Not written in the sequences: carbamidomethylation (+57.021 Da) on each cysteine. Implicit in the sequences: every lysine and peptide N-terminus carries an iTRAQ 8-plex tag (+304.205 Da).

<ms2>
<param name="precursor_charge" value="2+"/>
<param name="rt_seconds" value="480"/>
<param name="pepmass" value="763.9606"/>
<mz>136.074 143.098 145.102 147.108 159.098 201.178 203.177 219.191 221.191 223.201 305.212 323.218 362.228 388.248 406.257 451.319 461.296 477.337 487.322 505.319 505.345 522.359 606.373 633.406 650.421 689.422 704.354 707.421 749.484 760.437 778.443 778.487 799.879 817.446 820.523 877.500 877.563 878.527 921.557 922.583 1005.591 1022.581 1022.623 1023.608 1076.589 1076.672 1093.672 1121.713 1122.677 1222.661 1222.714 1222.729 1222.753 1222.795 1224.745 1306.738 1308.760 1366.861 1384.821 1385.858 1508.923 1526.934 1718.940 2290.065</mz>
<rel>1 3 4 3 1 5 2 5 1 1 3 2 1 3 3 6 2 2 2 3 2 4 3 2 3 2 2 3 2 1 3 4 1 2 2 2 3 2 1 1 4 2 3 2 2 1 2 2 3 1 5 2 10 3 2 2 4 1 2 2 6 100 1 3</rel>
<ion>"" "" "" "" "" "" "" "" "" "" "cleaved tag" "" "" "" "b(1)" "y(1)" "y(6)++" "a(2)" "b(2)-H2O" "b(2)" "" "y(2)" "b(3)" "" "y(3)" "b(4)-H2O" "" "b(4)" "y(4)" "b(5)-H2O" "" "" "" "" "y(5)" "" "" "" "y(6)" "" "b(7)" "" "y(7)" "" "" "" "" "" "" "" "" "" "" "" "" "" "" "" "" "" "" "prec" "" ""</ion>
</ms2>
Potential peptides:
- TVTTAVQAK, 99%
Modified residues: only the fixed ones
Molecular formula: C53[13C]14H119N17[15N]2O20
Calculated monoisotopic mass: 1525.9289 Da
Precursor error: -14.6 ppm
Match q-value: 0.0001
From protein: Uncharacterized protein (Ahy_B07g086242, A0A444Y998)
Observed mass: 1525.907 Da
Order not shown by the fragments: none

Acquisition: Derived from Arachis hypogaea. Sample conditions: run type: fraction series; material: shell; extract: high-pH reversed-phase peptide fraction; itraq channels: mixed treatment conditions. Digested with trypsin. Run on TripleTOF 5600.